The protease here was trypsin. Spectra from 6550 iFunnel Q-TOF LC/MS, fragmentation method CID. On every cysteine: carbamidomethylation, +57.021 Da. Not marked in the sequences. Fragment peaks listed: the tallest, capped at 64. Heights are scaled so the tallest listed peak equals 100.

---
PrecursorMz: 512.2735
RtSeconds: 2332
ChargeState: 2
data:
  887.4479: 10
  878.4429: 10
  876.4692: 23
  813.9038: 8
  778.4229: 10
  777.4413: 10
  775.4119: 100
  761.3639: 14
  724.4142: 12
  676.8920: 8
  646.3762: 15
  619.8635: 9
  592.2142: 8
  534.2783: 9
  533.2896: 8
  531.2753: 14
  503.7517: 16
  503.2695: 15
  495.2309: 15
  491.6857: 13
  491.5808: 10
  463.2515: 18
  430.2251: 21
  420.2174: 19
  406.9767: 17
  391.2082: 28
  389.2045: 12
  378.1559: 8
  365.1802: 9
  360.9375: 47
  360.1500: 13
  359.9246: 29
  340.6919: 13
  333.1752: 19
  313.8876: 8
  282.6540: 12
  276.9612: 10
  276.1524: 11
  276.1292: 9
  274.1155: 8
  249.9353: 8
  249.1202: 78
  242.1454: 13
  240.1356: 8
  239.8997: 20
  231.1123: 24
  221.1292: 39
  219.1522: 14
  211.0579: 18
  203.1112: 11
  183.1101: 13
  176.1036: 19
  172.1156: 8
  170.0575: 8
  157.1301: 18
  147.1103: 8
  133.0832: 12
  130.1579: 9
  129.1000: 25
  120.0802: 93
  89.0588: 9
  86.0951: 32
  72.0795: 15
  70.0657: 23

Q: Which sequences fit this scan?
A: FTELLSGEK (99%)

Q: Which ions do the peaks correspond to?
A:
  775.4119 y7+
  120.0802 imm F
  249.1202 b2+
  221.1292 a2+
  86.0951 imm L/I
  129.1000 y1-H2O+
  231.1123 b2-H2O+
  876.4692 y8+
  430.2251 y8-NH3++
  333.1752 y3+
  503.7517 parent-NH3++
  503.2695 parent-H2O++
  646.3762 y6+
  360.1500 b3-H2O+
  276.1524 y2+
  147.1103 y1+
  533.2896 y5+
  378.1559 b3+